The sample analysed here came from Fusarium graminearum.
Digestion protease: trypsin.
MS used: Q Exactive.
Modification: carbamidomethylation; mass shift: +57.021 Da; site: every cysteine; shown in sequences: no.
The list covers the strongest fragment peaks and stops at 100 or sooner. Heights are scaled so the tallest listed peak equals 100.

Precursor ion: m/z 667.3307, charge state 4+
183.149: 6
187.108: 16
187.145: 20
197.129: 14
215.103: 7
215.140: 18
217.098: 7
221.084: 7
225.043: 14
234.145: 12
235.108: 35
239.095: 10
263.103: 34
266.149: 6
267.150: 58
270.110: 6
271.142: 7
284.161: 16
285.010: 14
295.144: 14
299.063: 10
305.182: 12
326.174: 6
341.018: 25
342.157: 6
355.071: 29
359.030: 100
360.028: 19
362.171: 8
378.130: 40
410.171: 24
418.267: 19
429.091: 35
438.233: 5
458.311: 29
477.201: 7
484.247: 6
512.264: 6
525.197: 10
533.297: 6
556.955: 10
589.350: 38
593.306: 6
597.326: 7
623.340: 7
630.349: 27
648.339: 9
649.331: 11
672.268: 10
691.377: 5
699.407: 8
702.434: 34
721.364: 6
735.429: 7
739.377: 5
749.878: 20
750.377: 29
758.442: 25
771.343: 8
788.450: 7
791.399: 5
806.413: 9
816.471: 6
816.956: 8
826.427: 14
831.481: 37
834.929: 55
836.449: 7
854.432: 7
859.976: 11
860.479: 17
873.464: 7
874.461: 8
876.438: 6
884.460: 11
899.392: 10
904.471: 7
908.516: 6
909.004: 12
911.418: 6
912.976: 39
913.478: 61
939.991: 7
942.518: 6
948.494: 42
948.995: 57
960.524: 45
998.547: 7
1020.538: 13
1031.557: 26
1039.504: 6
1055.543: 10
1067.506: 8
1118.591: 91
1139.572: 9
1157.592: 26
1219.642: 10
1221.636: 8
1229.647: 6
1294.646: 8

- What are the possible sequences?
  FFDFDVAGVGLGFHHFDKPDLASK (confidence 99%)

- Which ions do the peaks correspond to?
  y2 +SK (234.145), y3 +A (305.182), y4 +L (418.267), y5 +D (533.297), y5^2 (267.150), y6 +P (630.349), y7 +K (758.442), y8 +D (873.464), y9 +F (1020.538), y10 +H (1157.592), y11 +H (1294.646), y12^2 +F (721.364), y13^2 +G (749.878), y14^2 +L (806.413), y15^2 +G (834.929), y15^3 (556.955), y16^2 +V (884.460), y17^2 +G (912.976), y18^2 +A (948.494), y20^2 +DV (1055.543), y22^3 +DF (791.399), b2 +FF (295.144), b3 +D (410.171), b5 +FD (672.268), b6 +V (771.343), b8 +AG (899.392), b19^2 (1067.506), y10-H2O (1139.572), y15-NH3^2 (826.427), y17-NH3^2 (904.471), y18-NH3^2 (939.991), int(PDL) (326.174), int(GFH) (342.157), int(FDV) (362.171), int(DFD) (378.130), int(DFDV) (477.201), int(FDFD) (525.197), y13^2 isotope (750.377), y8 isotope (874.461), y17^2 isotope (913.478), y18^2 isotope (948.995)

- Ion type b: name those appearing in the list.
  b2, b3, b5, b6, b8 and b19.

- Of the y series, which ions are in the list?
  y2, y3, y4, y5, y6, y7, y8, y9, y10, y11, y12, y13, y14, y15, y16, y17, y18, y20 and y22.